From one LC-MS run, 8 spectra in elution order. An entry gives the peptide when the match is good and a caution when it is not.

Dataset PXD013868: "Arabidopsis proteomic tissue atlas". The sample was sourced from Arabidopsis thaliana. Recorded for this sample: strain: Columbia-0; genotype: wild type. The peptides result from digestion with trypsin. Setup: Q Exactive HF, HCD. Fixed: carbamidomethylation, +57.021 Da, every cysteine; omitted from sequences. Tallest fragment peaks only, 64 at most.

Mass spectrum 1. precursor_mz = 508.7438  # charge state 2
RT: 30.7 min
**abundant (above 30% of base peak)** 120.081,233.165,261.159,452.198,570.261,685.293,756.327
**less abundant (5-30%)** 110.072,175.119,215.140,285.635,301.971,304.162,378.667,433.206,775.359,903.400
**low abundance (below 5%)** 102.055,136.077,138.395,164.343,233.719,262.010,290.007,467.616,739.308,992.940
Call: LFADHEER
Confidence: 99%
Intensity explained: 91% | Residues whose order the peaks leave open: none
Matched peaks: E immonium at 102.055 | H immonium at 110.072 | F immonium at 120.081 | y1 at 175.119 | a2 at 233.165 | b2 at 261.159 | y4^2 at 285.635 | y2 at 304.162 | y6^2 at 378.667 | y3 at 433.206 | y7^2 at 452.198 | y4 at 570.261 | y5 at 685.293 | y6-NH3 at 739.308 | y6 at 756.327 | y7 at 903.400

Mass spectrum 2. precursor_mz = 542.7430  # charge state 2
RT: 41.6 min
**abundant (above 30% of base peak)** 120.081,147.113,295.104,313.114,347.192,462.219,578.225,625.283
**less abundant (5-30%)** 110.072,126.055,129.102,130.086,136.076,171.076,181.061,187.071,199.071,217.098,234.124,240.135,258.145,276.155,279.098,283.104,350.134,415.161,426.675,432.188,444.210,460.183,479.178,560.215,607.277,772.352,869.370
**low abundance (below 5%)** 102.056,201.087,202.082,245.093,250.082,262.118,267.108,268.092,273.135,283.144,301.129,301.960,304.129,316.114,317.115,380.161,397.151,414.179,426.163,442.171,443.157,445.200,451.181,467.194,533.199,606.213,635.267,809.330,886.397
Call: HYM[Oxidation]VFDEK
Confidence: 60%
Lower-ranked matches: DYAEDSKEK [5%]; something unlisted [35%]
Matched peaks (top candidate): E immonium at 102.056 | H immonium at 110.072 | F immonium at 120.081 | y1-H2O at 129.102 | y1-NH3 at 130.086 | Y immonium at 136.076 | y1 at 147.113 | y2-H2O at 258.145 | a2 at 273.135 | y2 at 276.155 | b2 at 301.129 | b6 at 809.330

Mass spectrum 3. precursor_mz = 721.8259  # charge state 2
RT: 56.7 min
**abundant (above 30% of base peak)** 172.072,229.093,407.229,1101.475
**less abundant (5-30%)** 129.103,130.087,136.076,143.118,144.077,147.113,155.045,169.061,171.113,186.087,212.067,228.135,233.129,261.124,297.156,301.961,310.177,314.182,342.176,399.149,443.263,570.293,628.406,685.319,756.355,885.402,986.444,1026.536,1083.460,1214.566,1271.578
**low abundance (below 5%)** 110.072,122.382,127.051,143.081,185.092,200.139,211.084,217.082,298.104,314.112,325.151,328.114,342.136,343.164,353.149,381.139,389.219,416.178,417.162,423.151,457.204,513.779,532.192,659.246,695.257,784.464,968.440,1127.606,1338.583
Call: NGGIDTEADYPYK
Confidence: 99%
Intensity explained: 82% | Residues whose order the peaks leave open: N1-G2
Matched peaks: y1-H2O at 129.103 | y1-NH3 at 130.087 | Y immonium at 136.076 | int(GI-CO) at 143.118 | a2 at 144.077 | y1 at 147.113 | b2-NH3 at 155.045 | int(GI) at 171.113 | b2 at 172.072 | b3-H2O at 211.084 | b3-NH3 at 212.067 | int(DT) at 217.082 | int(GGI) at 228.135 | b3 at 229.093 | int(YP-CO) at 233.129 | int(YP) at 261.124 | y2 at 310.177 | a4 at 314.182 | b4-NH3 at 325.151 | b4 at 342.176 | int(GGID) at 343.164 | y3-H2O at 389.219 | y3 at 407.229 | int(DTEA) at 417.162 | b5 at 457.204 | y4 at 570.293 | y5 at 685.319 | y6 at 756.355 | y7 at 885.402 | y8-H2O at 968.440 | y8 at 986.444 | y9-H2O at 1083.460 | y9 at 1101.475 | y10 at 1214.566 | y11 at 1271.578

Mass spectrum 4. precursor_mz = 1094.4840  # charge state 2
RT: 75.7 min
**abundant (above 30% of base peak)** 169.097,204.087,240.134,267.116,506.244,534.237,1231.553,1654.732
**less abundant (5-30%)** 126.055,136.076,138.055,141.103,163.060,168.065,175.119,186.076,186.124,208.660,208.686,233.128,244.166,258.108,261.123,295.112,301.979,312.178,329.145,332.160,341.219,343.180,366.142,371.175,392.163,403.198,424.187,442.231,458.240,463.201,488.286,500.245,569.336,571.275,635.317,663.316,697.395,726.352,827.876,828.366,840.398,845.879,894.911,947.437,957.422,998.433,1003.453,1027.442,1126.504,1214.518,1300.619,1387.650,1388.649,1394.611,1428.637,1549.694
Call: MYPAAPYYPMYGGHQQQVS
Confidence: 99%
Intensity explained: 50% | Residues whose order the peaks leave open: M1-Y2, P6-Y7, P9-M10, H14-S19
Matched peaks: Y immonium at 136.076 | int(PAA) at 240.134 | a2 at 267.116 | b2 at 295.112 | int(YPA) at 332.160 | b3 at 392.163 | int(YPAA) at 403.198 | int(PYY) at 424.187 | b4 at 463.201 | a5 at 506.244 | b5 at 534.237 | y5-H2O at 571.275 | int(PAAPYY) at 663.316 | y6 at 726.352 | y14^2 at 827.876 | y8 at 840.398 | y17^2 at 947.437 | b8 at 957.422 | y9 at 1003.453 | y11-NH3 at 1214.518 | y11 at 1231.553 | y12 at 1394.611 | y14 at 1654.732

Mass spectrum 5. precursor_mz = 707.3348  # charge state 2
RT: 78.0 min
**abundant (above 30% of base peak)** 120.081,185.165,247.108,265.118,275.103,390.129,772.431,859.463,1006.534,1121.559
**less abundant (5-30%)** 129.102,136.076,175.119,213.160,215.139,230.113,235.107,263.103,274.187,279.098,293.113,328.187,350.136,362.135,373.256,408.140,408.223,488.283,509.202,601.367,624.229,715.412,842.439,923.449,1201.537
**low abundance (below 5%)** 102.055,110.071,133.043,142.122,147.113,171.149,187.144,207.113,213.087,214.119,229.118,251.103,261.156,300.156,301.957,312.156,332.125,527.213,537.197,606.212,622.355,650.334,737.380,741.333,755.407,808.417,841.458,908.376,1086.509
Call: EYDFSGNLDVVR
Confidence: 99%
Intensity explained: 78% | Residues whose order the peaks leave open: E1-Y2
Matched peaks: a1 at 102.055 | F immonium at 120.081 | Y immonium at 136.076 | y1 at 175.119 | int(FS-CO) at 207.113 | int(LD) at 229.118 | int(FS) at 235.107 | int(YD-CO) at 251.103 | int(DF) at 263.103 | a2 at 265.118 | y2 at 274.187 | b2-H2O at 275.103 | int(YD) at 279.098 | b2 at 293.113 | int(LDV) at 328.187 | int(DFS-H2O) at 332.125 | int(DFS) at 350.136 | y3 at 373.256 | b3-H2O at 390.129 | b3 at 408.140 | y4 at 488.283 | b4-H2O at 537.197 | y5 at 601.367 | b5-H2O at 624.229 | y6 at 715.412 | y7-NH3 at 755.407 | y7 at 772.431 | y8-H2O at 841.458 | y8-NH3 at 842.439 | y8 at 859.463 | b8-H2O at 908.376 | y9 at 1006.534 | y10 at 1121.559

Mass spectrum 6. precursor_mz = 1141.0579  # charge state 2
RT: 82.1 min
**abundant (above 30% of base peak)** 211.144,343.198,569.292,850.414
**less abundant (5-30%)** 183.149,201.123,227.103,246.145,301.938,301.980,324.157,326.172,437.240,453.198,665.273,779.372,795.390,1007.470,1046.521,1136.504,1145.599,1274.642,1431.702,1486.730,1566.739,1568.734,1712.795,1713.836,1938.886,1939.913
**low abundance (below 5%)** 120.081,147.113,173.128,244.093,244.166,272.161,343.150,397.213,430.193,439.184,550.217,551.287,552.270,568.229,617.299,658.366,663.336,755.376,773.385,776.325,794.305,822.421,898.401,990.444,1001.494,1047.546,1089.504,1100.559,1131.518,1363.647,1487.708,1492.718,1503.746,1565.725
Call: YKVDCIAPVVEPDPEPEPLN
Confidence: 90%
Intensity explained: 78% | Residues whose order the peaks leave open: Y1-I6, P8-V9, P12-D13, P14-E15, P16-E17, L19-N20
Matched peaks: int(PL-CO) at 183.149 | int(PL) at 211.144 | int(EP) at 227.103 | y2 at 246.145 | int(PEP) at 324.157 | y3-NH3 at 326.172 | y3 at 343.198 | int(PEPL) at 437.240 | int(EPDP) at 439.184 | int(PEPE) at 453.198 | y5-H2O at 551.287 | y5-NH3 at 552.270 | y5 at 569.292 | int(PEPEPL) at 663.336 | int(PDPEPE) at 665.273 | b6 at 779.372 | y7 at 795.390 | a7 at 822.421 | b7 at 850.414 | y9-NH3 at 990.444 | y9 at 1007.470 | b9 at 1046.521 | y10 at 1136.504 | b10 at 1145.599 | b11 at 1274.642 | y13 at 1431.702 | b13 at 1486.730 | b14-NH3 at 1566.739 | b15 at 1712.795 | b17 at 1938.886
Likely also present: SLAAEESVEFDVEVDNSGRPK [z=2] - y1 at 147.113 | b2 at 201.123 | y2 at 244.166 | b3 at 272.161 | y6 at 658.366 | y7 at 773.385 | y9 at 1001.494

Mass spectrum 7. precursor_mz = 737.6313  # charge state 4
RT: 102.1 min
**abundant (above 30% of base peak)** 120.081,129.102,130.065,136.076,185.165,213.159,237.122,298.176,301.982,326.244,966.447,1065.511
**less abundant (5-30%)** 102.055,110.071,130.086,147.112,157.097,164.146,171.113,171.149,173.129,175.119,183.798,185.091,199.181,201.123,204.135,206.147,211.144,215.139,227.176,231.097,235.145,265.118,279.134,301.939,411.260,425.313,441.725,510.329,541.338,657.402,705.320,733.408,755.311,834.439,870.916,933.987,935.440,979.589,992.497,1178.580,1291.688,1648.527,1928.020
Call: VIIVYTEFLESATTYHNQVQAHVER
Confidence: 90%
Intensity explained: 52% | Residues whose order the peaks leave open: V1-I2, Y5-E7, F8-L9, S11-E24
Matched peaks: E immonium at 102.055 | H immonium at 110.071 | F immonium at 120.081 | Y immonium at 136.076 | y1 at 175.119 | a2 at 185.165 | int(II-CO) at 199.181 | b2 at 213.159 | int(II) at 227.176 | int(TE) at 231.097 | int(YT-CO) at 237.122 | int(YT) at 265.118 | b3 at 326.244 | b4 at 425.313 | y15^2 at 870.916 | y16^2 at 935.440 | y18^2 at 1065.511

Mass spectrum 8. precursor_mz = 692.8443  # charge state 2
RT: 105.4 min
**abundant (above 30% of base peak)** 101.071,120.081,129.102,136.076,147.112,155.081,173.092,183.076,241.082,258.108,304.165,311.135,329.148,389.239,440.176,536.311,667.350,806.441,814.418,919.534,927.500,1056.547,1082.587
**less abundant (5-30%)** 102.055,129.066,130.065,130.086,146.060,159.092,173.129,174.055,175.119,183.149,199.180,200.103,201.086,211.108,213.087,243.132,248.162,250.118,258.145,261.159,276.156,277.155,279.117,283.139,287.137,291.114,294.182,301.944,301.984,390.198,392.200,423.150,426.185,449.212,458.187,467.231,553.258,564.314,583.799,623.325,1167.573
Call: EAQELFMFLEK
Confidence: 99%
Intensity explained: 68% | Residues whose order the peaks leave open: E1-A2
Matched peaks: Q immonium at 101.071 | a1 at 102.055 | F immonium at 120.081 | y1-H2O at 129.102 | y1-NH3 at 130.086 | y1 at 147.112 | a2 at 173.092 | b2-H2O at 183.076 | int(AQ) at 200.103 | b2 at 201.086 | int(EL) at 243.132 | int(QE) at 258.108 | y2-H2O at 258.145 | int(LF) at 261.159 | y2 at 276.156 | int(FM) at 279.117 | b3-H2O at 311.135 | b3 at 329.148 | y3 at 389.239 | int(LFM) at 392.200 | int(FMF) at 426.185 | b4-H2O at 440.176 | b4 at 458.187 | y4 at 536.311 | b5-H2O at 553.258 | y9-H2O^2 at 583.799 | y5 at 667.350 | y6 at 814.418 | y7 at 927.500 | y8 at 1056.547 | y9-NH3 at 1167.573